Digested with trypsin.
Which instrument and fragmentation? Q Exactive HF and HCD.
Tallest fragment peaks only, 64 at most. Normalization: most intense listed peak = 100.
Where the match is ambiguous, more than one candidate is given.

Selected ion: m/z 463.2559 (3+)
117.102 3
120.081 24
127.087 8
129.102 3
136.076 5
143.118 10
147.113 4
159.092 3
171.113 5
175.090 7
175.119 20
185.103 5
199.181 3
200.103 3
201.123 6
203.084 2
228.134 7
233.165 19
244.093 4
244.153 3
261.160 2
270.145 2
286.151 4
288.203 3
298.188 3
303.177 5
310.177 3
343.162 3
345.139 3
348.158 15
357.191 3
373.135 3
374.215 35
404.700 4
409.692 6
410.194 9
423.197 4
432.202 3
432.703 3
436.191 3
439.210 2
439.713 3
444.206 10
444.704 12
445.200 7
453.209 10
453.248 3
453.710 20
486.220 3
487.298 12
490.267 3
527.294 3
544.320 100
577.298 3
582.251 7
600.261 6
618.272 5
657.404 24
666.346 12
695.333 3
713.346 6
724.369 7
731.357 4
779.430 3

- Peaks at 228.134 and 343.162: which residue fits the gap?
  With a residue mass of 115.027, aspartate (D) matches the gap of 115.028.

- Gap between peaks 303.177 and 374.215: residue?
  Measured gap 71.038 versus residue mass 71.037: a match to alanine (A).

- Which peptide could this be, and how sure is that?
  VQDTSSLLGIAQR
Posterior probability: 0.99

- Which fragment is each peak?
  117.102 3 ?
120.081 24 ?
127.087 8 ?
129.102 3 ?
136.076 5 ?
143.118 10 LG-CO internal
147.113 4 ?
159.092 3 ?
171.113 5 LG internal
175.090 7 ?
175.119 20 y1
185.103 5 ?
199.181 3 ?
200.103 3 AQ internal
201.123 6 SL internal
203.084 2 ?
228.134 7 b2
233.165 19 ?
244.093 4 QD internal
244.153 3 y4++
261.160 2 ?
270.145 2 ?
286.151 4 y2-NH3
288.203 3 ?
298.188 3 ?
303.177 5 y2
310.177 3 ?
343.162 3 b3
345.139 3 QDT internal
348.158 15 ?
357.191 3 y3-NH3
373.135 3 ?
374.215 35 y3
404.700 4 ?
409.692 6 ?
410.194 9 ?
423.197 4 ?
432.202 3 ?
432.703 3 ?
436.191 3 ?
439.210 2 ?
439.713 3 ?
444.206 10 b4
444.704 12 ?
445.200 7 ?
453.209 10 ?
453.248 3 ?
453.710 20 ?
486.220 3 ?
487.298 12 y4
490.267 3 ?
527.294 3 y5-NH3
544.320 100 y5
577.298 3 ?
582.251 7 ?
600.261 6 b6-H2O
618.272 5 b6
657.404 24 y6
666.346 12 ?
695.333 3 ?
713.346 6 b7-H2O
724.369 7 ?
731.357 4 b7
779.430 3 ?